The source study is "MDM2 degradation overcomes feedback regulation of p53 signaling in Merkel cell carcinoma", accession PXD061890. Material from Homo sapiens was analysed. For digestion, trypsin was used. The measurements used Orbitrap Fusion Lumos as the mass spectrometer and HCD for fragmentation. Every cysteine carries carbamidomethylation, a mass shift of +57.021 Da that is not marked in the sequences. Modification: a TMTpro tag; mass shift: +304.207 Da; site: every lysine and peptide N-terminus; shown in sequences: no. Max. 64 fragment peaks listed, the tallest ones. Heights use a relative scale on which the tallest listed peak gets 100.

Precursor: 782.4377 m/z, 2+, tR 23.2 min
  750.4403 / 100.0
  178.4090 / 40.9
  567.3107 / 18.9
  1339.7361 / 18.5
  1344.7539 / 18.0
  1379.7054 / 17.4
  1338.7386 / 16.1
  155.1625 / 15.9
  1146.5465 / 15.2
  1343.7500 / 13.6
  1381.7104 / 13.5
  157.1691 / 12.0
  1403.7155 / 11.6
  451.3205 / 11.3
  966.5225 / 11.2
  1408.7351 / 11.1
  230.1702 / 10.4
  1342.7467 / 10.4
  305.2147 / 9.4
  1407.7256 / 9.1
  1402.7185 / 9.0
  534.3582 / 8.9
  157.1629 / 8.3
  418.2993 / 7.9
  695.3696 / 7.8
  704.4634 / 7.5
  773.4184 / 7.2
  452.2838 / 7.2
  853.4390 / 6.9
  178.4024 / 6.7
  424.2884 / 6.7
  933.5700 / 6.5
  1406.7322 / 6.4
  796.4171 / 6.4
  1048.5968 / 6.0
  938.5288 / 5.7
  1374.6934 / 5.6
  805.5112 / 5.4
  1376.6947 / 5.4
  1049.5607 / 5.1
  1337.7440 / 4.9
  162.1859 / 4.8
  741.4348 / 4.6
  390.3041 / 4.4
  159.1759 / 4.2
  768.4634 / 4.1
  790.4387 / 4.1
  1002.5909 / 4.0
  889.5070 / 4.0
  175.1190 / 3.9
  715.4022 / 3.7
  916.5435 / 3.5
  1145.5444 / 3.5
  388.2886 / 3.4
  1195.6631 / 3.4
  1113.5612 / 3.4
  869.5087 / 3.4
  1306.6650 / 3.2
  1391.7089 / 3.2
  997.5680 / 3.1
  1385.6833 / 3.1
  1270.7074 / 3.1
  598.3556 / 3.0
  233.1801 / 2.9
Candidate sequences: {"FDQTGLM(ox)K": "near certain, 99%"}
Formula: C57[13C]14H116N12[15N]4O20S | Theoretical neutral mass: 1562.8624 Da | Intensity explained: 41% | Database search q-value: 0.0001 | Order taken from the database: none
Fragment annotation: y1 = 451.32, y2 = 598.36, y4 = 768.46, y5 = 869.51, y6 = 997.57, b1 = 452.28, b2 = 567.31, b3 = 695.37, b4 = 796.42, b5 = 853.44, b6 = 966.52, b7 = 1113.56, y2-CH4SO = 534.36, y4-CH4SO = 704.46, y5-CH4SO = 805.51, y6-CH4SO = 933.57, y7-CH4SO = 1048.60, b7-CH4SO = 1049.56, a1 = 424.29, a6 = 938.53, precursor-CH4SO(2+) = 750.44, intact tag = 305.21